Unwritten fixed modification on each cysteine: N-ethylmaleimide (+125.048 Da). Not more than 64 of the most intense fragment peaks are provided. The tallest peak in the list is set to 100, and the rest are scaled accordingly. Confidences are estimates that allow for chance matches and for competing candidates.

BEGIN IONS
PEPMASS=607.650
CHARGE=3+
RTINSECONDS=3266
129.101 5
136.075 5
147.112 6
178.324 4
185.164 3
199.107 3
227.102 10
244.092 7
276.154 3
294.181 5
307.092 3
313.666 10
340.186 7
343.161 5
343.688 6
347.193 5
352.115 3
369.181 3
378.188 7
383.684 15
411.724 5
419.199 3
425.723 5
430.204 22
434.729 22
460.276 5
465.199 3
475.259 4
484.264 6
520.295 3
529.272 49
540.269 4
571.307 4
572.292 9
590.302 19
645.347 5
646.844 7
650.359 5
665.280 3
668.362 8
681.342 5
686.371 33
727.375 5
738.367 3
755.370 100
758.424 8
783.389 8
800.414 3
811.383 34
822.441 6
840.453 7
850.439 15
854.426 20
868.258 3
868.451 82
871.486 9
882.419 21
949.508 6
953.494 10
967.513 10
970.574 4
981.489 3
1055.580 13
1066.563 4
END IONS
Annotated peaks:
mz,ion
147.112,y1 +K
276.154,y2 +E
347.193,y3 +A
460.276,y4 +L
686.371,y6 +PE
343.688,y6++
783.389,y7 +N(-nh3)
854.426,y8 +A
953.494,y9 +V
646.844,y12++ +PEL
430.204,b4
529.272,b5 +V
313.666,b6++ +P
755.370,b7 +E
378.188,b7++
868.451,b8 +L
434.729,b8++
967.513,b9 +V
484.264,b9++
681.342,b13++
129.101,y1-H2O
571.307,y5-H2O
572.292,y5-NH3
668.362,y6-H2O
383.684,y7-NH3++
419.199,y8-NH3++
369.181,b7-H2O++
850.439,b8-H2O
425.723,b8-H2O++
949.508,b9-H2O
475.259,b9-H2O++
727.375,a7
840.453,a8
199.107,int. PE-CO
227.102,int. PE
340.186,int. PEL
540.269,int. PELAE
Best candidate: RTGDVPELVAN(-nh3)PELAEK
Est. probability: 0.65
Measured neutral mass: 1819.928 Da

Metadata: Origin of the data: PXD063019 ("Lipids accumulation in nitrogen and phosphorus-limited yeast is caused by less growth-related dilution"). The study's record names Yarrowia lipolytica and Rhodotorula toruloides. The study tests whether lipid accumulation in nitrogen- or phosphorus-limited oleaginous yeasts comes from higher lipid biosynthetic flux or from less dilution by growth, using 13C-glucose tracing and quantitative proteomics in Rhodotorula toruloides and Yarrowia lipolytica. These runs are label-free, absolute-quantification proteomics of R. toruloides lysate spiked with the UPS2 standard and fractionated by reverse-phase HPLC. Experimental condition: strain: IFO0880; material: cells; method: label-free data-dependent acquisition, Orbitrap Fusion Lumos. Proteolysis was carried out with trypsin. Fragmentation was done with HCD.